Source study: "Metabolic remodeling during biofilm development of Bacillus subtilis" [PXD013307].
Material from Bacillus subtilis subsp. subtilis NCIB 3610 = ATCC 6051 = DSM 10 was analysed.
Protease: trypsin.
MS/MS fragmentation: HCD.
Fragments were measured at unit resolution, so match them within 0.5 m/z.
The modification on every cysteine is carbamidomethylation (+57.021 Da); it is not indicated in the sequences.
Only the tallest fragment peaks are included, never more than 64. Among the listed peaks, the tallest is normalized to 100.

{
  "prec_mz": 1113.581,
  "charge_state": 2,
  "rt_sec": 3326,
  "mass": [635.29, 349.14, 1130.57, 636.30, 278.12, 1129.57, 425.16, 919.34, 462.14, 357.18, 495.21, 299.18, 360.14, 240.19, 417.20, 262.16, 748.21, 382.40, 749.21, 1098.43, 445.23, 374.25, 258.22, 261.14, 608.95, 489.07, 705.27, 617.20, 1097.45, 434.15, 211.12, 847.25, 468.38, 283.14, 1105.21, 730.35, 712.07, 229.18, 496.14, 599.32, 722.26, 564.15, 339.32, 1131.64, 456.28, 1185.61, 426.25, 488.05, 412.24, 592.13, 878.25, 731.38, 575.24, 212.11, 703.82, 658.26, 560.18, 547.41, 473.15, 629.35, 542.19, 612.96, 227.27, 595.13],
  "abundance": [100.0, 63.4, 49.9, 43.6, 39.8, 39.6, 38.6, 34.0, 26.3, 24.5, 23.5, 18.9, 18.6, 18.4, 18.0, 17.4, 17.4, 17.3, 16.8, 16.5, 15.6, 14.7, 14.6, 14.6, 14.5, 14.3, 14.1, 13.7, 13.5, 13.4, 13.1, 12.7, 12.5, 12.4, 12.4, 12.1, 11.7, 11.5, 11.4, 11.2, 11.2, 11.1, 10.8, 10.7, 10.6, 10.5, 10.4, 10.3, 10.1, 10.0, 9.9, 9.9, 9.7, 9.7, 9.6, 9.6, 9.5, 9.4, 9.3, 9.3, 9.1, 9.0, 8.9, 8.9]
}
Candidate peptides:
1. EKVEMIFGYPGGAVLPIYDK 99%
Modified residues: none; Calculated monoisotopic mass: 2225.1442 Da; From protein: Acetolactate synthase large subunit (ilvB, P37251); Measured neutral mass: 2225.147 Da; Stretches of unproven order: E1-K2, E4-M5, F7-Y9, P10-L15, P16-I17, D19-K20
Assignments:
262.16	y2
425.16	y3
635.29	y5
1129.57	y11
258.22	b2
357.18	b3
617.20	b5
730.35	b6
1097.45	b9
240.19	b2-H2O
599.32	b5-H2O
426.25	y3 isotope
636.30	y5 isotope